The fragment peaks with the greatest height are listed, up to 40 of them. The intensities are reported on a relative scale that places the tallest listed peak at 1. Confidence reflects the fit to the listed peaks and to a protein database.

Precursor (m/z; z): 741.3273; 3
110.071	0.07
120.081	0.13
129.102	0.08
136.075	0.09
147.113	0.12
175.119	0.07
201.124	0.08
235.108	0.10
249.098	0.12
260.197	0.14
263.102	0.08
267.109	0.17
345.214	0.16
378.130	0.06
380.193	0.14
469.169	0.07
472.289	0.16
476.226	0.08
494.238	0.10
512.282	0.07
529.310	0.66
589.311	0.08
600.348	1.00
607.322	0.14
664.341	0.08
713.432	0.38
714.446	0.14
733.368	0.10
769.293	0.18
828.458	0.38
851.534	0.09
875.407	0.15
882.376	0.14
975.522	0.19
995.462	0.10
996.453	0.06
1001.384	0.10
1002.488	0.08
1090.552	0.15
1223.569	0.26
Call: EHINLGC[+119.0041]DMDFDIAGPSIR
Chance of being right: 0.85
Not ruled out: none
Modified residues: cysteinylation on C7
Calculated monoisotopic mass: 2220.9602 Da
Intensity explained: 70%
Bonds covered: 14 of 18
Measured neutral mass: 2220.960 Da
Order taken from the database: E1-H2, C7-D8, P16-I18
Fragment annotation: H immonium at 110.071, F immonium at 120.081, y1 at 175.119, int. SI at 201.124, int. DF-CO at 235.108, b2-H2O at 249.098, int. DF at 263.102, b2 at 267.109, int. DFD at 378.130, b3 at 380.193, y4 at 472.289, b4-H2O at 476.226, b4 at 494.238, y5-NH3 at 512.282, y5 at 529.310, b5-H2O at 589.311, y6 at 600.348, b5 at 607.322, b6 at 664.341, y7 at 713.432, y8 at 828.458, y9 at 975.522, b8 at 1001.384, y10 at 1090.552

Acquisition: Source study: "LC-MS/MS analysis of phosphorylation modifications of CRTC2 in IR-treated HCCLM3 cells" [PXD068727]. Material from Homo sapiens was analysed. Digestion was done with trypsin. The fragmentation method was HCD, and the measurements were made on Orbitrap Eclipse.